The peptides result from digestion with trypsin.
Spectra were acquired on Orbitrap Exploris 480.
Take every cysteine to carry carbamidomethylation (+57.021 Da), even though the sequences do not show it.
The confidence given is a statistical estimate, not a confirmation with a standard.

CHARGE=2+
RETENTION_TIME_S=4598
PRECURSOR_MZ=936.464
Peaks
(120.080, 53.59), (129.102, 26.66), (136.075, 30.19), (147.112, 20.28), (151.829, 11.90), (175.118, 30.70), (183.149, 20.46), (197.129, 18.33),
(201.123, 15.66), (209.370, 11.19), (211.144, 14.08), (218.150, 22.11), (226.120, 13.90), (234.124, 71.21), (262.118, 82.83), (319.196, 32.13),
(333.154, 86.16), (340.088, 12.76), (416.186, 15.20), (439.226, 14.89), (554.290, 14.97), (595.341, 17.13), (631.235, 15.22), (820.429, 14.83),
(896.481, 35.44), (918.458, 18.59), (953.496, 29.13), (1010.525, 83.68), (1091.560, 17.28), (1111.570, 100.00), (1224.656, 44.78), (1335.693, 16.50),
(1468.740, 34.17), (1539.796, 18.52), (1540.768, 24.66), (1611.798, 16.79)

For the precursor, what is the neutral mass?
1870.913 Da, where the mass equals 2 times (m/z − 1.00728).

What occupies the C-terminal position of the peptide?
Lysine, written K.

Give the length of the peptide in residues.
18 residues.

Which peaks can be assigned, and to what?
y1+ +K 147.112
y2+ +A 218.150
y3+ +T 319.196
y5+ +YL 595.341
y8+ +PGF 896.481
y9+ +G 953.496
y10+ +G 1010.525
y11+ +T 1111.570
y12+ +L 1224.656
y14+ +DE 1468.740
b2+ +NF 262.118
b3+ +A 333.154
y1-H2O+ 129.102
y2-NH3+ 201.123
y13-H2O+ 1335.693
b6-NH3+ 631.235
a2+ 234.124
immonium F 120.080
immonium Y 136.075

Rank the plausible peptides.
NFAADELTGGPGFYLTAK [0.99]

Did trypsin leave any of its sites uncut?
It has none.